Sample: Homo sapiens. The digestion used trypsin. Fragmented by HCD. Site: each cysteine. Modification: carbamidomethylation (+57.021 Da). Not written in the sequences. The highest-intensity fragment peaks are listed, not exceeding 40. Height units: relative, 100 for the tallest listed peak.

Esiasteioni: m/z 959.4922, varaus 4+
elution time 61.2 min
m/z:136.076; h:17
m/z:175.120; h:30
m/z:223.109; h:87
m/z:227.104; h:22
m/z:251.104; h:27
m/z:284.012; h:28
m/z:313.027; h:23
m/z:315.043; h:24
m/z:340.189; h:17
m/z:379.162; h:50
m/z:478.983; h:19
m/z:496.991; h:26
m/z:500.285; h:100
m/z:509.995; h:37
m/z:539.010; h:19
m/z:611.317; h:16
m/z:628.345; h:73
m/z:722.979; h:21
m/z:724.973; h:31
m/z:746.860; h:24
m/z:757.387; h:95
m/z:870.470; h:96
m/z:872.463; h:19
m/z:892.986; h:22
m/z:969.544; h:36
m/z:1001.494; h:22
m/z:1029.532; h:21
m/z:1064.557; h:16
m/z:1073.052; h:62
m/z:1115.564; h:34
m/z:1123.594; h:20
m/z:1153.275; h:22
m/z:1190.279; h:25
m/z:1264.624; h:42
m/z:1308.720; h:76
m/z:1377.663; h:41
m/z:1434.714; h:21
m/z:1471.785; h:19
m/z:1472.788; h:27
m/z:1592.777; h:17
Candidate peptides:
* SYQLSSNLHFSLDVVSGTDGQKYPELVLEQPLDR, highly likely, 90%
Modified residues: none
Molecular formula: C170H264N44O57
Precursor mass error: +7.4 ppm
Backbone bonds with an ion: 14 of 33
Organism: Homo sapiens
Peaks accounted for:
* 136.076 = Imm-Y
* 175.120 = y1
* 223.109 = a2
* 227.104 = internal PE
* 251.104 = b2
* 340.189 = internal PEL
* 379.162 = b3
* 500.285 = y4
* 611.317 = y5-NH3
* 628.345 = y5
* 746.860 = b13++
* 757.387 = y6
* 870.470 = y7
* 892.986 = y15++
* 969.544 = y8
* 1029.532 = y18++
* 1073.052 = y19++
* 1308.720 = y11
* 1471.785 = y12
* 1472.788 = y12 iso1